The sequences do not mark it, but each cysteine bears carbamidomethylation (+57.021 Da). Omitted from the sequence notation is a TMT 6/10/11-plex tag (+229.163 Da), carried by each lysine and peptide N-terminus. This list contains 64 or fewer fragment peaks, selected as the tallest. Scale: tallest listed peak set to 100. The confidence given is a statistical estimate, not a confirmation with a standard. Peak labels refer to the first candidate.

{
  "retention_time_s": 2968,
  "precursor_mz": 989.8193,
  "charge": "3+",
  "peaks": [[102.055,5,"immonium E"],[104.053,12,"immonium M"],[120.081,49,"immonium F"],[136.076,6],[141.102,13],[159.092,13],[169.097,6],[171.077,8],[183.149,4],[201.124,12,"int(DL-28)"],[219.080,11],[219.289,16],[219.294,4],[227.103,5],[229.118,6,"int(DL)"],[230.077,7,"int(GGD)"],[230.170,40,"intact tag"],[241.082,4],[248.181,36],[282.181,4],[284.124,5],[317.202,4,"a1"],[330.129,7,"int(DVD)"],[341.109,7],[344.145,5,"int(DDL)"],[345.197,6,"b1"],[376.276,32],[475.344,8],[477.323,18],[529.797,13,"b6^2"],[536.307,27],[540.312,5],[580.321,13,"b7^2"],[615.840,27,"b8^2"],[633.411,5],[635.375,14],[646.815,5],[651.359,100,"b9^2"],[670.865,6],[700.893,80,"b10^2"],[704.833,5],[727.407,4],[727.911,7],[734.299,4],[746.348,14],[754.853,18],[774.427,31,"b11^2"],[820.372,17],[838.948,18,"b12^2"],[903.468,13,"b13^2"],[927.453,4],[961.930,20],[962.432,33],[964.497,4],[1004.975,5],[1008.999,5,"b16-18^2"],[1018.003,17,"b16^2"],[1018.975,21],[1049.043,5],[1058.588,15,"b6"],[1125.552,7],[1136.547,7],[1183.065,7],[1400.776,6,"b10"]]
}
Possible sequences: {"DKPSGDTAAVFEEGGDVDDLLDMI": "high"}
Modifications: only the fixed ones; Calculated monoisotopic mass: 2966.4472 Da; Error: -3.8 ppm; Share of listed intensity explained: 53%; Bond coverage: 10 of 23; From protein: X-ray repair cross-complementing protein 5 (XRCC5, P13010); Protein positions: 709-732; Organism: Homo sapiens; Measured neutral mass: 2966.436 Da; Stretches of unproven order: K2-D6, G14-D16, V17-I24

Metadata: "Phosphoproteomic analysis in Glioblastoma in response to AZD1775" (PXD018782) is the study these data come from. Source organism: Homo sapiens. The protein sample was treated with trypsin for digestion. Dissociation method: HCD.